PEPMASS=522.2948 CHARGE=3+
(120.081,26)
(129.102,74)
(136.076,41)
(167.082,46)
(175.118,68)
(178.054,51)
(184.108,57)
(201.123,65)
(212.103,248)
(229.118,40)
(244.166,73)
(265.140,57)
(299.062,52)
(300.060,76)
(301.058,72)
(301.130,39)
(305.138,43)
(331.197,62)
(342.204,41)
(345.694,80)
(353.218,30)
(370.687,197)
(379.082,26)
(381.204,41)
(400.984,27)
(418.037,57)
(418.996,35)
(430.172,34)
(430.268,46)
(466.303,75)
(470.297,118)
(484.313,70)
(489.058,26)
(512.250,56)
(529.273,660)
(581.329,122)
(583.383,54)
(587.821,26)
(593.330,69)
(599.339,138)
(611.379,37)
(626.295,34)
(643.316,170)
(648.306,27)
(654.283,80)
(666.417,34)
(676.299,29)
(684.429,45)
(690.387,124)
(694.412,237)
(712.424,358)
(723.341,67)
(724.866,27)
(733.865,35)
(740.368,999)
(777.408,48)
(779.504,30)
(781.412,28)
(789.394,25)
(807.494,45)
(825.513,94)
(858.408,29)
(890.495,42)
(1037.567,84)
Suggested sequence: ELKIDIIPNPQER
Match confidence: 0.99
Alternatives: none
Elemental formula: C69H117N19O22
Calculated monoisotopic mass: 1563.8621 Da
Matched intensity: 69%
Backbone bonds with an ion: 7 of 12
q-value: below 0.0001
Order not fixed by the main ion series: E1-I4, P10-E12
Fragment assignments: 175.118 (y1), 529.273 (y4), 265.140 (y4(2+)), 643.316 (y5), 740.368 (y6), 370.687 (y6(2+)), 484.313 (b4), 599.339 (b5), 712.424 (b6), 825.513 (b7), 512.250 (y4-NH3), 626.295 (y5-NH3), 723.341 (y6-NH3), 353.218 (b3-H2O), 466.303 (b4-H2O), 581.329 (b5-H2O), 694.412 (b6-H2O), 807.494 (b7-H2O), 684.429 (a6), 184.108 (PN-CO internal), 201.123 (ID-CO internal), 212.103 (PN internal), 229.118 (ID internal), 342.204 (IDI internal), 470.297 (LKID internal)

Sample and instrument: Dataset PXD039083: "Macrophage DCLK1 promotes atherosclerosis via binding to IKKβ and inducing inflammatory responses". The sample comes from Homo sapiens. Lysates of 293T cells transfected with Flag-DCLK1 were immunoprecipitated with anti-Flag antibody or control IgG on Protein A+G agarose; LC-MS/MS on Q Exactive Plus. The enzyme used for digestion was trypsin. The mass spectrometer used was Q Exactive Plus, with HCD as the fragmentation method.